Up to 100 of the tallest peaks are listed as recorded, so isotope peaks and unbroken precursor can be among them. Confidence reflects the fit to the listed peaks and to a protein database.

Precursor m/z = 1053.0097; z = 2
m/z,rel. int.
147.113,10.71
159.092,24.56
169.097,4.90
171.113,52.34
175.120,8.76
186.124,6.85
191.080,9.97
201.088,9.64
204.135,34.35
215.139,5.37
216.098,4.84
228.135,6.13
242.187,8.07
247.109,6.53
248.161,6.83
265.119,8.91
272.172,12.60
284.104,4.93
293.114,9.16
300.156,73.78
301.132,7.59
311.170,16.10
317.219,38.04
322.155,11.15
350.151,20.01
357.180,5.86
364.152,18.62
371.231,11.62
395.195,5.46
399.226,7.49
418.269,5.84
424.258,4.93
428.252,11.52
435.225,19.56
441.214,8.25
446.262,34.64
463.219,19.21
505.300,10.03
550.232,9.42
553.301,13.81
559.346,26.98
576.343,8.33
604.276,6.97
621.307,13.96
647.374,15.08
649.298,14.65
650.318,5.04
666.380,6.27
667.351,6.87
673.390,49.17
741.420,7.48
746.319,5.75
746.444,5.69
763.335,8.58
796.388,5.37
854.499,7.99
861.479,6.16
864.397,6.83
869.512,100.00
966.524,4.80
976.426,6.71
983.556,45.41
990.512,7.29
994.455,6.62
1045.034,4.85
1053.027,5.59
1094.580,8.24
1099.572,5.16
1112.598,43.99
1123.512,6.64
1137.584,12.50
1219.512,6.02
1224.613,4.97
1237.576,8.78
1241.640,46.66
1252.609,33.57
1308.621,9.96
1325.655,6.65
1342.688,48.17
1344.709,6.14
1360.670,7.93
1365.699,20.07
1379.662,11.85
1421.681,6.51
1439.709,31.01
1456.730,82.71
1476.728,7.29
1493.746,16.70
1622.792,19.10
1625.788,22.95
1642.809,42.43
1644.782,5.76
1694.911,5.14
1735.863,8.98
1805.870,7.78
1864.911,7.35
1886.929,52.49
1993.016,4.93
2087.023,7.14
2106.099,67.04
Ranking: {"VAEYWNTEENPVNLELGK": "very strong"}
Modified residues: none | Precursor mass error: -3.1 ppm | Explained intensity: 66% | Protein: Geranyl diphosphate 2-C-methyltransferase (SRIMR7_02530, A0ABY3YTA6) | Residues: 22-39 | Taxon: Streptomyces rimosus | Neutral mass: 2104.005 Da
Assigned peaks:
869.512: y8
1456.730: y13
300.156: b3
171.113: b2
673.390: y6
1342.688: y12
1241.640: y11
983.556: y9
1112.598: y10
1642.809: y14
317.219: y3
446.262: y4
204.135: y2
1439.709: y13-NH3
559.346: y5
159.092: imm(W)
1625.788: y14-NH3
350.151: internal YW
435.225: a4
463.219: b4
364.152: internal AEY
311.170: internal NPV
649.298: b5
621.307: a5
553.301: internal PVNLE
428.252: y4-H2O
322.155: internal YW-CO
147.113: y1
201.088: internal AE
550.232: internal AEYW
293.114: internal EY
265.119: internal EY-CO
1094.580: y10-H2O
1805.870: y15
301.132: internal WN
186.124: y2-H2O
864.397: b7
1325.655: y12-NH3
666.380: internal PVNLEL
228.135: internal NL
357.180: internal NLE
746.319: b6-NH3
1224.613: y11-NH3
424.258: internal PVNL
216.098: internal NT
966.524: y9-NH3

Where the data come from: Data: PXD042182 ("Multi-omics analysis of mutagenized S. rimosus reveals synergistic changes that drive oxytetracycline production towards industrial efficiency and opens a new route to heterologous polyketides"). The sample was taken from Streptomyces rimosus subsp. rimosus. Conditions of this sample: material: cells. The proteins were cleaved with trypsin. Acquisition instrument: Q Exactive HF. Charge deconvolution was applied to those fragments whose charge was readable.